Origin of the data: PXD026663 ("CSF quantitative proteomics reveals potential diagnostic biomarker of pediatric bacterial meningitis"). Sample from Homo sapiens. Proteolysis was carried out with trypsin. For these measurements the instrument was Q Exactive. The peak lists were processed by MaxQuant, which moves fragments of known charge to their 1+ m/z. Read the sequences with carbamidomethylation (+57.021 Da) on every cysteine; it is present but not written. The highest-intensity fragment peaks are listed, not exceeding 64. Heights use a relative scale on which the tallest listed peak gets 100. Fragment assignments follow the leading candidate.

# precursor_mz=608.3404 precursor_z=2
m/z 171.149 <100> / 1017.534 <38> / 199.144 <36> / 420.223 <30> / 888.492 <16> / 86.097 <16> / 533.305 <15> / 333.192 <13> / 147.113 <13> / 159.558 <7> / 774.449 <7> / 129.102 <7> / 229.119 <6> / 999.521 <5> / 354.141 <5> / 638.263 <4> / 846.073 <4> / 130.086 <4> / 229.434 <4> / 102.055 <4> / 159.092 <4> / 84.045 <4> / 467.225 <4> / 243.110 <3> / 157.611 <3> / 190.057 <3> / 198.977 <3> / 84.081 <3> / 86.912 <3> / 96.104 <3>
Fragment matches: 147.113 is y1; 333.192 is y2; 420.223 is y3; 533.305 is y4; 774.449 is y7; 888.492 is y8; 1017.534 is y9; 199.144 is b2; 129.102 is y1-H2O; 130.086 is y1-NH3; 999.521 is y9-H2O; 171.149 is a2; 229.119 is int. VE; 243.110 is int. NGA; 84.045 is immonium E-H2O; 84.081 is immonium K-NH3; 86.097 is immonium L/I; 102.055 is immonium E; 159.092 is immonium W
Candidate: VVENGALLSWK
Posterior probability: 0.99
PTMs: none
Calculated mass: 1214.6659 Da
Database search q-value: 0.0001
Order not fixed by the main ion series: G5-L7